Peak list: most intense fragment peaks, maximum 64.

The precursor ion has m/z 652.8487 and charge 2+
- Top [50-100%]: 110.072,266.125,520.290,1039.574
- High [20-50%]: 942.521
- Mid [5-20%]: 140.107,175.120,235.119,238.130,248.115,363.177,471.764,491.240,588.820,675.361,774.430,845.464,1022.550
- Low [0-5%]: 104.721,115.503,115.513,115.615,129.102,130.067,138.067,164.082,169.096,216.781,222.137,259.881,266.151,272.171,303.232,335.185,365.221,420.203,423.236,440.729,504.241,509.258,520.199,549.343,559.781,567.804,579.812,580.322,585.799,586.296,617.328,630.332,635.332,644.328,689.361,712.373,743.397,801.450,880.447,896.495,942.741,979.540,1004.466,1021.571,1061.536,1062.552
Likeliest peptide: AGHPPAVK[Propionyl]AGGMR (confidence 90%)
Calculated mass: 1303.6819 Da; Explained intensity: 85%; Cleavages seen: 11 of 12; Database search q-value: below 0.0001; Source protein: Death-associated protein 1 (DAP, P51397); Precursor neutral mass: 1303.683 Da; Order not shown by the fragments: G11-M12
Annotation: H immonium (110.072) | int PA (169.096) | y1 (175.120) | int HP (235.119) | a3 (238.130) | b3-H2O (248.115) | b3 (266.125) | int PPA (266.151) | a4 (335.185) | b4 (363.177) | int PPAV (365.221) | y4 (420.203) | y8++ (423.236) | b10++ (471.764) | y5 (491.240) | y10++ (520.290) | int PPAVK[Propionyl] (549.343) | y11++ (588.820) | y12++ (617.328) | b7 (630.332) | y6 (675.361) | y7 (774.430) | y8 (845.464) | b10 (942.521) | y10-NH3 (1022.550) | y10 (1039.574)

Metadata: The sample under study is from Homo sapiens. Sample details: strain: U2OS; material: cells (histone gel bands from total extract). Peptides were generated by digestion with trypsin. Fragmentation by HCD; spectra measured on Q Exactive HF.